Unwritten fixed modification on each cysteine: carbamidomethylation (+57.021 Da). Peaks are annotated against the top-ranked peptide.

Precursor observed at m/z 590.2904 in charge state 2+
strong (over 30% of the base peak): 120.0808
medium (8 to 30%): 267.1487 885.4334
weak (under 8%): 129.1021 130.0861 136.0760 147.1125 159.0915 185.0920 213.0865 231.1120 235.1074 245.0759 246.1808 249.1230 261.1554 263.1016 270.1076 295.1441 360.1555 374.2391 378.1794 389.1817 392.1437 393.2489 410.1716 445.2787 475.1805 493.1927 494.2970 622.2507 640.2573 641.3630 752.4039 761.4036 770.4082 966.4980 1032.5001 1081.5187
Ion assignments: 120.0808 (immonium F), 267.1487 (a2), 885.4334 (y7), 147.1125 (y1), 393.2489 (y3), 129.1021 (y1-H2O), 1032.5001 (y8), 641.3630 (y5), 392.1437 (int FDE), 245.0759 (int DE), 770.4082 (y6), 494.2970 (y4), 246.1808 (y2), 130.0861 (y1-NH3), 493.1927 (int DEFT), 295.1441 (b2), 249.1230 (int FT), 263.1016 (int FD), 410.1716 (b3), 235.1074 (int FD-CO), 231.1120 (int FT-H2O), 752.4039 (y6-H2O)
Peptide candidates:
1. FFDEFTFVK (confidence 99%)
Mods: none; Formula: C60H78N10O15; Monoisotopic mass: 1178.5648 Da; Error: +1.2 ppm; Matched intensity: 84%; Backbone bonds with an ion: 8 of 8; Protein match: Pantetheinase (VNN1, O95497); Protein positions: 338-346; Taxon: Homo sapiens; Measured neutral mass: 1178.566 Da

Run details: Organism of origin: Homo sapiens. Sample conditions: material: urine; clinical group: healthy; extract: protein fraction (ultrafiltration retentate, digested); fraction: fraction 3-5; method: LC-MS/MS, Q Exactive. Fragmentation method: HCD.